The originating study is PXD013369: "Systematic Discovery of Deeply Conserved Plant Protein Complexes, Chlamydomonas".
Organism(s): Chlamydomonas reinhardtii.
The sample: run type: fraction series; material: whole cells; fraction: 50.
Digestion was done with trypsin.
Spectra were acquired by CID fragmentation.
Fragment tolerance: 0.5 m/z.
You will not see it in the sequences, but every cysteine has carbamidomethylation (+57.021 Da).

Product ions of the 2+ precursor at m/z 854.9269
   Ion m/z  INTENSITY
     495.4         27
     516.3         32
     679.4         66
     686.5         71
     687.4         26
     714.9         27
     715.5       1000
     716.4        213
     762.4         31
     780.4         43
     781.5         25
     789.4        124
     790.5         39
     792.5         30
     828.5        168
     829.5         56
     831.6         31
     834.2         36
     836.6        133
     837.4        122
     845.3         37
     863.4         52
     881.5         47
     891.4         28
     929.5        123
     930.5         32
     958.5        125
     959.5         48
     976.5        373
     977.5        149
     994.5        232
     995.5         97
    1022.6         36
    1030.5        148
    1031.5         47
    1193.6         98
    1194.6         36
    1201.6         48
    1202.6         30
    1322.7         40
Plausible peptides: {"AMLAEYTTIPEENVK": "90%"}
Modifications: none
Error: +0.2 ppm
Bond coverage: 6 of 14
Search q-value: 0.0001
From protein: AAA+ ATPase domain-containing protein (CHLRE_17g720050v5, A8J6C7)
Residues: 654-668
Stretches of unproven order: A1-A4, P10-K15
Ion assignments: 516.3 -> b5+; 679.4 -> b6+; 715.5 -> y6+; 716.4 -> y6+ M+1; 762.4 -> b7-H2O+; 780.4 -> b7+; 781.5 -> b7+ M+1; 828.5 -> y7+; 829.5 -> y7+ M+1; 863.4 -> b8-H2O+; 881.5 -> b8+; 929.5 -> y8+; 930.5 -> y8+ M+1; 976.5 -> b9-H2O+; 977.5 -> b9-H2O+ M+1; 994.5 -> b9+; 995.5 -> b9+ M+1; 1030.5 -> y9+; 1031.5 -> y9+ M+1; 1193.6 -> y10+; 1194.6 -> y10+ M+1; 1322.7 -> y11+